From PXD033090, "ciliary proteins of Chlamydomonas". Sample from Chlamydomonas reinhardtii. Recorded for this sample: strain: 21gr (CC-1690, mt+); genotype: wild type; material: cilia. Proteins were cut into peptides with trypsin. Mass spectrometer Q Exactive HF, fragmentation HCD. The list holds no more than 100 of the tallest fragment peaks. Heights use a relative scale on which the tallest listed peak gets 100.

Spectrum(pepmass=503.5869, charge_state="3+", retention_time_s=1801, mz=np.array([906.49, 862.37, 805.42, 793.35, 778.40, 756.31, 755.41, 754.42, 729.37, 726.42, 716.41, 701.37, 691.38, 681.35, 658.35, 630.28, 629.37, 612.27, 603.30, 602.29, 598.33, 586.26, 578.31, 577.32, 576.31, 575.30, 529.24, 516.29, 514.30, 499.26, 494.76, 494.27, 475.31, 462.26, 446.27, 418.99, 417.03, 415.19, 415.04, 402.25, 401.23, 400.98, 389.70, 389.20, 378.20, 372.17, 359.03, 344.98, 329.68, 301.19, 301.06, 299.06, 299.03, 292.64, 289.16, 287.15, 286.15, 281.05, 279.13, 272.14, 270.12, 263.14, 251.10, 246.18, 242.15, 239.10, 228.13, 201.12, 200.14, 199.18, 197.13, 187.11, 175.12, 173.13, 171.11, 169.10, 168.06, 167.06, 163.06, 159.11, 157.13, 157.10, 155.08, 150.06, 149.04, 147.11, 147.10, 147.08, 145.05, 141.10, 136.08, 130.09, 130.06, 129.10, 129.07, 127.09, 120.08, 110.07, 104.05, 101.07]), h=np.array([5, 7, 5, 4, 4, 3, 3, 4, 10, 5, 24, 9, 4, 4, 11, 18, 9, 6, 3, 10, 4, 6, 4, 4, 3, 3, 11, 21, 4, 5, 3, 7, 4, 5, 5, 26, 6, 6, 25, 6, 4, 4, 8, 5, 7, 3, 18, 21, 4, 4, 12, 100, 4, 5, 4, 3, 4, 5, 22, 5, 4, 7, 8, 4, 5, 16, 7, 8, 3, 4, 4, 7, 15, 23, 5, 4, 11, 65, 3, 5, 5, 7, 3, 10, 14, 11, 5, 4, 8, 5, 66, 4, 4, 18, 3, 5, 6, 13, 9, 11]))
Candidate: REENTYSLNINR
Reliability: almost certain, 99%
Intensity explained: 23%; Backbone bonds with an ion: 10 of 11; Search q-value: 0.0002; From protein: Intraflagellar transport protein 144 (IFT144, A9XPA7); Location: 209-220; Organism: Chlamydomonas reinhardtii; Observed mass: 1507.739 Da
Matched peaks:
Imm-Y: 136.08
y(1): 175.12
y(2)-NH3: 272.14
b(2): 286.15
y(2): 289.16
y(3): 402.25
b(3): 415.19
y(4)-NH3: 499.26
y(4): 516.29
b(4): 529.24
b(10)-NH3++: 602.29
y(10)-H2O++: 603.30
b(5)-H2O: 612.27
y(5): 629.37
b(5): 630.28
y(6): 716.41
b(6): 793.35
b(7)-H2O: 862.37